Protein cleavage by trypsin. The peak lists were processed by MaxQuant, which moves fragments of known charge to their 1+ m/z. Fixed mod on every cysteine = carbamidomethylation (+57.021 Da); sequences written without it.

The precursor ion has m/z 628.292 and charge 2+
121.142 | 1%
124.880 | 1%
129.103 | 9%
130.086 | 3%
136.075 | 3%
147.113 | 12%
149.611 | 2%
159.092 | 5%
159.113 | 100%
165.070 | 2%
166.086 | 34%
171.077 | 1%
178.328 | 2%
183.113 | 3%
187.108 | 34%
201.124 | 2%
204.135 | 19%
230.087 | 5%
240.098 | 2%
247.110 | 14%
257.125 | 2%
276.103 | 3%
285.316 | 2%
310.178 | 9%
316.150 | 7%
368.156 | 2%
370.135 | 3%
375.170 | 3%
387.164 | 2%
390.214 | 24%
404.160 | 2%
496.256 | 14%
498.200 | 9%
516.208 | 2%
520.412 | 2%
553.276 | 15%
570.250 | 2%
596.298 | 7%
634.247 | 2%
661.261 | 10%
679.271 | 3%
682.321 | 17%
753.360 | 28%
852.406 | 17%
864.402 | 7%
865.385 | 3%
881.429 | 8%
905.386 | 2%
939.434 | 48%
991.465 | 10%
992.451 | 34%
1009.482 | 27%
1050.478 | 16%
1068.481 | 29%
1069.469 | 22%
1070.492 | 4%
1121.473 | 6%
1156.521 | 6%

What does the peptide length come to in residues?
10 residues long.

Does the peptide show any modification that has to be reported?
Yep: oxidation on M2.

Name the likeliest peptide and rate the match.
VM(ox)QQAGEWYK
Chance of being right: 99%

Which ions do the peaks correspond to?
129.103 y1-H2O; 130.086 y1-NH3; 136.075 Y immonium; 147.113 y1; 159.092 W immonium; 183.113 b2-CH4SO; 247.110 b2; 257.125 int(QAG); 310.178 y2; 375.170 b3; 404.160 int(M(ox)QQ); 496.256 y3; 570.250 y9-NH3++; 596.298 parent-CH4SO++; 682.321 y5; 753.360 y6; 864.402 y7-NH3; 881.429 y7; 991.465 y8-H2O; 992.451 y8-NH3; 1009.482 y8; 1156.521 y9

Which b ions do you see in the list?
b2 and b3.